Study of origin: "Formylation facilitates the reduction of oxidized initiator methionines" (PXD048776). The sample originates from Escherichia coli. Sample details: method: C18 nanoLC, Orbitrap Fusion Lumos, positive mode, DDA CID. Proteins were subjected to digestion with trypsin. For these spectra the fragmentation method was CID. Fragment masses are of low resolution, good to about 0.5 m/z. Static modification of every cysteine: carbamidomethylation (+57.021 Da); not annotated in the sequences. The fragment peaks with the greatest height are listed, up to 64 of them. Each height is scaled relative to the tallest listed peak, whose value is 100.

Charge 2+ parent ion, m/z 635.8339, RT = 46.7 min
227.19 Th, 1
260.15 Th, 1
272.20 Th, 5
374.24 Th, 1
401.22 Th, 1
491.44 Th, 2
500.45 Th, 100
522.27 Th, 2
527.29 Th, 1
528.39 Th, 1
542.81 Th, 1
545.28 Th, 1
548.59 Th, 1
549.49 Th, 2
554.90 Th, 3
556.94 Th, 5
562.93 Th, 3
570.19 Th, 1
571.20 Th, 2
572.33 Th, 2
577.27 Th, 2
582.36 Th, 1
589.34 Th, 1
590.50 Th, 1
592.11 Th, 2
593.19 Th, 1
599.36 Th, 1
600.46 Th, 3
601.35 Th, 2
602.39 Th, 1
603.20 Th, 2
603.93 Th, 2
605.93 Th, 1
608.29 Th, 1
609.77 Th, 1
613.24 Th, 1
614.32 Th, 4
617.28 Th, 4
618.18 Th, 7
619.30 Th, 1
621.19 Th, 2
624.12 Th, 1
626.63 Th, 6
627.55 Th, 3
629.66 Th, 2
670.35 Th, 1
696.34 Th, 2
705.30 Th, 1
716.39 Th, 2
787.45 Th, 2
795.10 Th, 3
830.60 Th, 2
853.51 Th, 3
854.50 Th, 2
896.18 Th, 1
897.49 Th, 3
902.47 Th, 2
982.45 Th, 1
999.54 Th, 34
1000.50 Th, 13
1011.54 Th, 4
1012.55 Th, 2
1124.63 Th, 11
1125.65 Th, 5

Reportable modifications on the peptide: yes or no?
No reportable modification.

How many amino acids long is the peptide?
Residue count: 12.

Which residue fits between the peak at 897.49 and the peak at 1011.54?
The gap comes to 114.05. The residue that fits is asparagine (N), residue mass 114.04.

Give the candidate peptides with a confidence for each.
TGIPDADKVNIQ
Confidence: almost certain
Close rivals: nothing close

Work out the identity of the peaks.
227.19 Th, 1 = none
260.15 Th, 1 = none
272.20 Th, 5 = b3
374.24 Th, 1 = none
401.22 Th, 1 = none
491.44 Th, 2 = y9-18^2+
500.45 Th, 100 = y9^2+
522.27 Th, 2 = none
527.29 Th, 1 = none
528.39 Th, 1 = none
542.81 Th, 1 = none
545.28 Th, 1 = none
548.59 Th, 1 = none
549.49 Th, 2 = none
554.90 Th, 3 = none
556.94 Th, 5 = y10^2+
562.93 Th, 3 = b11^2+
570.19 Th, 1 = none
571.20 Th, 2 = none
572.33 Th, 2 = none
577.27 Th, 2 = none
582.36 Th, 1 = none
589.34 Th, 1 = none
590.50 Th, 1 = none
592.11 Th, 2 = none
593.19 Th, 1 = none
599.36 Th, 1 = none
600.46 Th, 3 = none
601.35 Th, 2 = none
602.39 Th, 1 = none
603.20 Th, 2 = none
603.93 Th, 2 = none
605.93 Th, 1 = none
608.29 Th, 1 = none
609.77 Th, 1 = none
613.24 Th, 1 = none
614.32 Th, 4 = none
617.28 Th, 4 = none
618.18 Th, 7 = none
619.30 Th, 1 = none
621.19 Th, 2 = none
624.12 Th, 1 = none
626.63 Th, 6 = none
627.55 Th, 3 = none
629.66 Th, 2 = none
670.35 Th, 1 = none
696.34 Th, 2 = none
705.30 Th, 1 = none
716.39 Th, 2 = y6
787.45 Th, 2 = none
795.10 Th, 3 = none
830.60 Th, 2 = none
853.51 Th, 3 = none
854.50 Th, 2 = none
896.18 Th, 1 = none
897.49 Th, 3 = b9
902.47 Th, 2 = none
982.45 Th, 1 = none
999.54 Th, 34 = y9
1000.50 Th, 13 = y9 M+1
1011.54 Th, 4 = b10
1012.55 Th, 2 = b10 M+1
1124.63 Th, 11 = b11
1125.65 Th, 5 = b11 M+1

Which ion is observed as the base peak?
At m/z 500.45: y9^2+, corresponding to the last 9 residues (PDADKVNIQ), charge 2+.

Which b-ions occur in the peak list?
b3, b9, b10 and b11.

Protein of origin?
Potassium binding protein Kbp (kbp, P0ADE6), residues 38 to 49.

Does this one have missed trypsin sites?
n = 1; after K8.